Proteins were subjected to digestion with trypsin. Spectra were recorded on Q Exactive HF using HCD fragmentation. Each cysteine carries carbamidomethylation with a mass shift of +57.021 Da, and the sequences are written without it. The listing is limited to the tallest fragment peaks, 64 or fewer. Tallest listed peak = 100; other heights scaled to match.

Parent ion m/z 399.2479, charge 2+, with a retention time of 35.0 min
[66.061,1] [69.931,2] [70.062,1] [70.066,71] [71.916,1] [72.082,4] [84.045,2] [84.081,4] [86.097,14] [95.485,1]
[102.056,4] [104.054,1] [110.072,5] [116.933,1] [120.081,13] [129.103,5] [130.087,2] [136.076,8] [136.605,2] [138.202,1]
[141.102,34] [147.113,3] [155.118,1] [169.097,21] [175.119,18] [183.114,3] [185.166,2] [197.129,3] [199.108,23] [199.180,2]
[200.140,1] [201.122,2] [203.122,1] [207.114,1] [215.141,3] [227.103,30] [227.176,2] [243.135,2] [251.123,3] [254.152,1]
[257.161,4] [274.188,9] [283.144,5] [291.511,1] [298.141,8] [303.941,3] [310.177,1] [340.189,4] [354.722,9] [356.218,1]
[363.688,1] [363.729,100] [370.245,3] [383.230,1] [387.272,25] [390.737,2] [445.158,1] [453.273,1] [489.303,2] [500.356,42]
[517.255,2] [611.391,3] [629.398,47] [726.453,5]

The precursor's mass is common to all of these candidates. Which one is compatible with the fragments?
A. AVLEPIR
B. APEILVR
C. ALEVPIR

B.

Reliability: firm, 99%
Peak assignments: 70.066 Imm-P, 72.082 Imm-V, 84.045 Imm-E-H2O, 86.097 Imm-L/I, 102.056 Imm-E, 141.102 a2, 169.097 b2, 175.119 y1, 199.108 internal-PE-CO, 199.180 internal-IL-CO, 215.141 internal-EI-CO, 227.103 internal-PE, 227.176 internal-IL, 243.135 internal-EI, 257.161 y2-NH3, 274.188 y2, 298.141 b3, 340.189 internal-PEI, 354.722 y6-H2O^2, 356.218 internal-EIL, 363.729 y6^2, 370.245 y3-NH3, 387.272 y3, 390.737 prec-NH3^2, 453.273 internal-PEIL, 500.356 y4, 611.391 y5-H2O, 629.398 y5, 726.453 y6